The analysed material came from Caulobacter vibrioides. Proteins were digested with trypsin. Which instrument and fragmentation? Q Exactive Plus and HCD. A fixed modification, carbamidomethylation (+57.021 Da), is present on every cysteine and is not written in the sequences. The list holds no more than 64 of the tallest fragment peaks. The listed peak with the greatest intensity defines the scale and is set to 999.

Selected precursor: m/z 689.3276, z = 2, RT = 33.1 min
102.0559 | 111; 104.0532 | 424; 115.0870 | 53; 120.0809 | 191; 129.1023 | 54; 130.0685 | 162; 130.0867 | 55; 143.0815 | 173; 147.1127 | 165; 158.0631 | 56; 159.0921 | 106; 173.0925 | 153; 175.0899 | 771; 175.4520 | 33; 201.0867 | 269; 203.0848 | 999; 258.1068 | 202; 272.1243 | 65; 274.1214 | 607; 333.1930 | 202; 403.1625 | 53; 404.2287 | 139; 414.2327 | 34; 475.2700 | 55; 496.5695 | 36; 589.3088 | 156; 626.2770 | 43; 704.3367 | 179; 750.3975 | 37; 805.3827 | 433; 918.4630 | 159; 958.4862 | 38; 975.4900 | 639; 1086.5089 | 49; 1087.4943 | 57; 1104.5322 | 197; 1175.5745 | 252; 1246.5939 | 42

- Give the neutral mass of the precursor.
  1376.641 Da, obtained as 2 × (m/z − 1.00728).

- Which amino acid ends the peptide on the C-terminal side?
  Residue: lysine (K).

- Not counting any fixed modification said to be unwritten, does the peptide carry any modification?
  Negative.

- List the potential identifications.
  MAAEGLTDNAAWK (firm, 99%)

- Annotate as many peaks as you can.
  203.0848 = b2; 175.0899 = a2; 975.4900 = y9; 274.1214 = b3; 805.3827 = y7; 104.0532 = M immonium; 201.0867 = internal-AE; 1175.5745 = y11; 258.1068 = internal-AEG; 333.1930 = y2; 1104.5322 = y10; 704.3367 = y6; 143.0815 = internal-AA; 147.1127 = y1; 918.4630 = y8; 589.3088 = y5; 173.0925 = internal-AE-CO; 404.2287 = y3; 102.0559 = E immonium; 159.0921 = W immonium; 272.1243 = internal-AAE; 130.0867 = y1-NH3; 475.2700 = y4; 129.1023 = y1-H2O; 115.0870 = internal-AA-CO; 403.1625 = b4

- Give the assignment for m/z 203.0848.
  At m/z 203.0848: b2, corresponding to the first 2 residues (MA), charge 1+.

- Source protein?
  Histidine--tRNA ligase (hisS, Q9A2P3), residues 459 to 471.

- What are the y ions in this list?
  y1, y2, y3, y4, y5, y6, y7, y8, y9, y10 and y11.